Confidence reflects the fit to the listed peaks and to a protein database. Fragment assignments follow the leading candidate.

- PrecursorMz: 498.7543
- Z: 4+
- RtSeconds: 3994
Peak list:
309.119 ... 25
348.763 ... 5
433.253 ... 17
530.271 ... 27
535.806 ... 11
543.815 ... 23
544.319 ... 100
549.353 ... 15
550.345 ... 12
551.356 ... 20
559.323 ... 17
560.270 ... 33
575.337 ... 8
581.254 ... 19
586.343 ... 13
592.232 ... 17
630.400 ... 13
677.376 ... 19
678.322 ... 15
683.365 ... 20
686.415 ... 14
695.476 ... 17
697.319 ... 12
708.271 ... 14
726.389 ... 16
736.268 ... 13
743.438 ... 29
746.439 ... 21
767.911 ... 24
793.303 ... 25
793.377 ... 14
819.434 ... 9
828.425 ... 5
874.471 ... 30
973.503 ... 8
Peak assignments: 549.35 = y4, 686.42 = y5, 743.44 = y6, 874.47 = y7, 543.82 = y9++, 793.30 = b7, 433.25 = y3-NH3
Peptide call: GYANEEELIVMGHVFKR, probability 0.90
Mods: none | Elemental formula: C89H138N24O26S | Share of listed intensity explained: 23% | Bond coverage: 6 of 16

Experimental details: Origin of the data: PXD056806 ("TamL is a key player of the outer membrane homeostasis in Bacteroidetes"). Source species: Flavobacterium johnsoniae. Conditions of this sample: medium: CYE medium. Protease: trypsin. Mass spectrometer used: timsTOF Pro.